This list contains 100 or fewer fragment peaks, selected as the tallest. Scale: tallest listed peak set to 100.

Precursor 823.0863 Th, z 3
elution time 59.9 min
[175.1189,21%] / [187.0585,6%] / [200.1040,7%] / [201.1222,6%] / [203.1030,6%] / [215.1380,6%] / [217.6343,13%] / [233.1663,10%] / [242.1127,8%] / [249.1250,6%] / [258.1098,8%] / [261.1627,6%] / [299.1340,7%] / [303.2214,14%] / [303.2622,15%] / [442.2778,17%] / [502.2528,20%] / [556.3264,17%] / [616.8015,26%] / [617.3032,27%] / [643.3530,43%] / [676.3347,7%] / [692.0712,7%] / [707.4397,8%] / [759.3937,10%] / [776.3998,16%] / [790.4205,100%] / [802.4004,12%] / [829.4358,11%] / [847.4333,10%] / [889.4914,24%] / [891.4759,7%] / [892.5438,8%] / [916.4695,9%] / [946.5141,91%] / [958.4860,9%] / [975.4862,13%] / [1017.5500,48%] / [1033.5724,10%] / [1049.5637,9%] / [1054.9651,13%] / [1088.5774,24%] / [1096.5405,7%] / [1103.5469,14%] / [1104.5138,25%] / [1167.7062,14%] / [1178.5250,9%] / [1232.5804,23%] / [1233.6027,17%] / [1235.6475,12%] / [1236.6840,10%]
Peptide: TGASFQK(prop)AQQEFAAGVFSNPAVR
Match confidence: 85%
Close rivals: none of these - 15%
Theoretical neutral mass: 2466.2292 Da
Mass error: +3.2 ppm
Matched intensity: 65%
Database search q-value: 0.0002
Protein: Secretory carrier-associated membrane protein 3 (SCAMP3, O14828)
Location: 307-329
Taxon: Homo sapiens
Observed mass: 2466.237 Da
Explained peaks: {"175.1189": "y1", "200.1040": "internal-AQ", "258.1098": "internal-QE", "299.1340": "b4-H2O", "442.2778": "y4", "556.3264": "y5", "616.8015": "b11 2+", "617.3032": "b11 2+ iso1", "643.3530": "y6", "776.3998": "b7", "790.4205": "y7", "802.4004": "y15-NH3 2+", "847.4333": "b8", "889.4914": "y8", "946.5141": "y9", "975.4862": "b9", "1017.5500": "y10", "1088.5774": "y11", "1103.5469": "b10", "1232.5804": "b11", "1235.6475": "y12"}

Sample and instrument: Taxon: Homo sapiens. Conditions of this sample: run type: blank. Protease: trypsin. Spectra were recorded on Q Exactive HF using HCD fragmentation.